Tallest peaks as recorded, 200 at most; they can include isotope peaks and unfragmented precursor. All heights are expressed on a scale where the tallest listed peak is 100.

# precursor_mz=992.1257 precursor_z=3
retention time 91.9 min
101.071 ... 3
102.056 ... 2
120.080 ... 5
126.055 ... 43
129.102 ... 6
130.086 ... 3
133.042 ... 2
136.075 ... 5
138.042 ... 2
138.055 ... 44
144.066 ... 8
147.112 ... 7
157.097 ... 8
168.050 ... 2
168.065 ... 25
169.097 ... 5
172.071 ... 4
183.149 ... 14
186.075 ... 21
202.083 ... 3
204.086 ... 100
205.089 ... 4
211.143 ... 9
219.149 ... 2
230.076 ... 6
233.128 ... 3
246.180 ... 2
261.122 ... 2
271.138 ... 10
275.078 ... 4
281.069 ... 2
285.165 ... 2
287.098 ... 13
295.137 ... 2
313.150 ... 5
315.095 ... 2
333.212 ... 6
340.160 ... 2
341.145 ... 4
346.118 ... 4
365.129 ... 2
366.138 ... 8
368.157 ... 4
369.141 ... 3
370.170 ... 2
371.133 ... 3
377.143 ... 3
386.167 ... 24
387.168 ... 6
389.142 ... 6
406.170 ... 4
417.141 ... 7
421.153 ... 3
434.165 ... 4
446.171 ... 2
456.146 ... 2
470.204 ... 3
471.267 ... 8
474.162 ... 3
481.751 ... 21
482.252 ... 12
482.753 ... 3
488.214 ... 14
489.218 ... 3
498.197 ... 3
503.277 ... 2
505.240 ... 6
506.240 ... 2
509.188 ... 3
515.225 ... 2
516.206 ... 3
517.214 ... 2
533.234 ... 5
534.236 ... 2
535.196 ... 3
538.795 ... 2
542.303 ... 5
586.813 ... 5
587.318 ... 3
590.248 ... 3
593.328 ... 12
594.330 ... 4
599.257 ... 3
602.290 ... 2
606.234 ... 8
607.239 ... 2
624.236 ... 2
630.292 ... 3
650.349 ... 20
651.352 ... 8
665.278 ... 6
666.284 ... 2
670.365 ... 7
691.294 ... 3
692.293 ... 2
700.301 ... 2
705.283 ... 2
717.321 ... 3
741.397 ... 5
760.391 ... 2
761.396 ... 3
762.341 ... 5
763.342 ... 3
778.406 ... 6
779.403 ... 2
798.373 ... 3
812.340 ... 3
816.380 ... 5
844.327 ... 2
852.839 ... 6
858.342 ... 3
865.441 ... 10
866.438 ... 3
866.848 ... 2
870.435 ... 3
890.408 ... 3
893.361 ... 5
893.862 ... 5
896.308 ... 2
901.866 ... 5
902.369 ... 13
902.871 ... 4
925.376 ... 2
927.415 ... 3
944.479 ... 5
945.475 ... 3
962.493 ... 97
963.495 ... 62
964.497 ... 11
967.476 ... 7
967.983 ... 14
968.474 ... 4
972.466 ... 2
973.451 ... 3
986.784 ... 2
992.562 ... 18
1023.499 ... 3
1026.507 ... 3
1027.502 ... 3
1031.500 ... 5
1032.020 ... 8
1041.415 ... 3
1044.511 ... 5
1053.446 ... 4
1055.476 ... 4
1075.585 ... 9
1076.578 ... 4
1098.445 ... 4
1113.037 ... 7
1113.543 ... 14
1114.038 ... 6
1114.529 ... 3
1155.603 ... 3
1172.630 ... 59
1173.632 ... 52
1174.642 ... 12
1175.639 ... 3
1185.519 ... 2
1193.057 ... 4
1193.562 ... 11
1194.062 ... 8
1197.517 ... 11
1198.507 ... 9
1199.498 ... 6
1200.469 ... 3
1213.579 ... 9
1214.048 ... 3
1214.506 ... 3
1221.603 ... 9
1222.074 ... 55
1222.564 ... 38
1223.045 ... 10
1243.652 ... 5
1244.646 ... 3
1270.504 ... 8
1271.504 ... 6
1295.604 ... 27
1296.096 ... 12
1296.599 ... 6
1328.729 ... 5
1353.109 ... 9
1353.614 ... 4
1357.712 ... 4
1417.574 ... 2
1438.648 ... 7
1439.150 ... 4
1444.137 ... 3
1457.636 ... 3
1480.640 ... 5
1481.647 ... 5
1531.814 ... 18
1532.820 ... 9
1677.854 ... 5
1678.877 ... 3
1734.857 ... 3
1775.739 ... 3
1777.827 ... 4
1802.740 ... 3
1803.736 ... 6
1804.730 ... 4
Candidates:
- VGNDFGC[Carbamidomethyl]YQRPYC[Carbamidomethyl]NAPLPSQGPYSVK | high, 99%
Modified residues: carbamidomethylation on C7 and carbamidomethylation on C13; Explained intensity: 47%; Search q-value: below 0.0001; Source protein: Uroplakin-3b (Upk3b, Q80YF6); Residues: 130-155
Identified fragments: imm. Q = 101.071, imm. F = 120.080, a2 = 129.102, y1-NH3 = 130.086, imm. C(cam) = 133.042, imm. Y = 136.075, y1 = 147.112, b2 = 157.097, y2 = 246.180, b3 = 271.138, int GND = 287.098, int PSQ-H2O = 295.137, int PSQ = 313.150, y3 = 333.212, int C[Carbamidomethyl]NA = 346.118, int FGC[Carbamidomethyl] = 365.129, b4-H2O = 368.157, b4-NH3 = 369.141, int PSQG = 370.170, int NDF = 377.143, b4 = 386.167, b4 isotope = 387.168, int PYC[Carbamidomethyl] = 421.153, int GNDF = 434.165, y9^2+ = 481.751, y9^2+ isotope = 482.252, y9^2+ 2nd isotope = 482.753, a5 = 505.240, a5 isotope = 506.240, b5-H2O = 515.225, b5-NH3 = 516.206, b5 = 533.234, b5 isotope = 534.236, int PYC[Carbamidomethyl]N = 535.196, y11^2+ = 586.813, y11^2+ isotope = 587.318, b6 = 590.248, y5 = 593.328, y5 isotope = 594.330, b10^2+ = 599.257, int PYC[Carbamidomethyl]NA = 606.234, int PYC[Carbamidomethyl]NA isotope = 607.239, y6 = 650.349, y6 isotope = 651.352, y13-H2O^2+ = 670.365, y7-H2O = 760.391, y7-NH3 = 761.396, y7 = 778.406, y7 isotope = 779.403, y8 = 865.441, y8 isotope = 866.438, b15-NH3^2+ = 893.361, b15-NH3^2+ isotope = 893.862, b8-NH3 = 896.308, b15^2+ = 901.866, y9-H2O = 944.479, y9-H2O isotope = 945.475, y9 = 962.493, y9 isotope = 963.495, y9 2nd isotope = 964.497, y17^2+ = 967.476, y17^2+ isotope = 967.983, y18^2+ = 1031.500, b9 = 1041.415, b18^2+ = 1055.476, y10 = 1075.585, y19^2+ = 1113.037, y19^2+ isotope = 1113.543, y19^2+ 2nd isotope = 1114.038, y11-NH3 = 1155.603, y11 = 1172.630, y11 isotope = 1173.632, y11 2nd isotope = 1174.642, y11 3rd isotope = 1175.639, y20^2+ = 1193.057, y20^2+ isotope = 1193.562, y20^2+ 2nd isotope = 1194.062, b10 = 1197.517, y12 = 1243.652, y12 isotope = 1244.646, y13 = 1357.712, b12 = 1457.636, y16 = 1777.827, b15 = 1802.740, b15 isotope = 1803.736, b15 2nd isotope = 1804.730

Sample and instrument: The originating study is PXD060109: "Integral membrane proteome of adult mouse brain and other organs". Taxonomy: Mus musculus. Digestion: trypsin.